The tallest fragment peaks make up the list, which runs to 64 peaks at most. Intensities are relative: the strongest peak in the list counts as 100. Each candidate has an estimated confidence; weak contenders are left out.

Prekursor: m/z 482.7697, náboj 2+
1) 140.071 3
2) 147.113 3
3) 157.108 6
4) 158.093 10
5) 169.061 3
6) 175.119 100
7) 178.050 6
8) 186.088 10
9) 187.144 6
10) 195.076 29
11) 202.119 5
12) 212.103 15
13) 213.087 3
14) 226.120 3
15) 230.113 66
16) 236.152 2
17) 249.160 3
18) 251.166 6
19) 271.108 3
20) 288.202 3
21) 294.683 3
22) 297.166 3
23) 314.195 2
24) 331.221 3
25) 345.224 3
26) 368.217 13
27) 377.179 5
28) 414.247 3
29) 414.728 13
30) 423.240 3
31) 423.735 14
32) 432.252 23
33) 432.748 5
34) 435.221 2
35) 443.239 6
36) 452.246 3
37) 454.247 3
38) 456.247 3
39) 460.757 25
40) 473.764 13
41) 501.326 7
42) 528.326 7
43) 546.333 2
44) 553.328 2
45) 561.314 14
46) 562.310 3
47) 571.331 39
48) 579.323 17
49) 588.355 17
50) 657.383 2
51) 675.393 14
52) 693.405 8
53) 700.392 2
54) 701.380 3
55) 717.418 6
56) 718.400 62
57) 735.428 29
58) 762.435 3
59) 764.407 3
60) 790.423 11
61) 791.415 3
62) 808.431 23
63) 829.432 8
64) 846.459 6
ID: TQFSGLRR 0.99
Mods: none; Chemical formula: C41H69N15O12; Mass error: -0.2 ppm; Share of listed intensity explained: 65%; Backbone bonds with an ion: 6 of 7; Precursor neutral mass: 963.525 Da; Residues whose order the peaks leave open: G5-L6
Peak identities:
- 157.108: y1-H2O
- 158.093: y1-NH3
- 175.119: y1
- 202.119: a2
- 212.103: b2-H2O
- 213.087: b2-NH3
- 230.113: b2
- 251.166: y4^2
- 294.683: y5^2
- 314.195: y2-NH3
- 331.221: y2
- 368.217: y6^2
- 377.179: b3
- 414.247: SGLR internal
- 423.240: y7-H2O^2
- 423.735: y7-NH3^2
- 432.252: y7^2
- 473.764: precursor-H2O^2
- 501.326: y4
- 571.331: y5-NH3
- 588.355: y5
- 717.418: y6-H2O
- 718.400: y6-NH3
- 735.428: y6
- 790.423: b7
- 846.459: y7-NH3

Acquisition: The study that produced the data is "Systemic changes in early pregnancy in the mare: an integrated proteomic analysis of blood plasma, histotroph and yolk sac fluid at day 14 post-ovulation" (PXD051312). Source species: Equus caballus. Digested with trypsin. Fragmentation = HCD.